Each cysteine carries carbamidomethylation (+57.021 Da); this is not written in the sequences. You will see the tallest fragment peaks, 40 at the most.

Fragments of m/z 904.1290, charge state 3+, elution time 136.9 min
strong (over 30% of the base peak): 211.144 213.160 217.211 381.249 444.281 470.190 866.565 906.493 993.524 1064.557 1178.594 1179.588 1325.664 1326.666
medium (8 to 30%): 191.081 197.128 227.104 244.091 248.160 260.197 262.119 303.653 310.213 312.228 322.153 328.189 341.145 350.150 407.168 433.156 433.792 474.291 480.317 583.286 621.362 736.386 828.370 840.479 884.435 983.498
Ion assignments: 260.197 y2, 474.291 y4, 621.362 y5, 736.386 y6, 906.493 y8, 993.524 y9, 1064.557 y10, 1178.594 y11, 1325.664 y12, 213.160 b2, 312.228 b3, 840.479 b8, 381.249 b4-H2O, 480.317 b5-H2O, 244.091 internal EN, 262.119 internal FN, 328.189 internal DVL, 433.156 internal DTDT, 1326.666 y12 iso1
Peptide matches:
  VLVSVENVDTDTIFNASGLDFDVLK | 99%
PTMs: none
Chemical formula: C121H192N28O42
Theoretical neutral mass: 2709.3749 Da
Precursor error: -3.6 ppm
Bonds covered: 12 of 24
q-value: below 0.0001
Source protein: 2-isopropylmalate synthase (leuA, A0AAX1K392)
Residues whose order the peaks leave open: V1-L2, S4-V8, D9-I13, G18-L19, D22-V23, L24-K25

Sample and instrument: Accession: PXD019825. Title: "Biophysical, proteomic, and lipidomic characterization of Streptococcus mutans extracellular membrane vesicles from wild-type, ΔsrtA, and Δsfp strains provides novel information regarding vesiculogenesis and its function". Material from Streptococcus mutans serotype C was analysed. Conditions of this sample: material: cytoplasmic membrane; medium: Terleckyj defined medium; genotype: wild type. Proteins were proteolysed with trypsin. Measured on Q Exactive HF.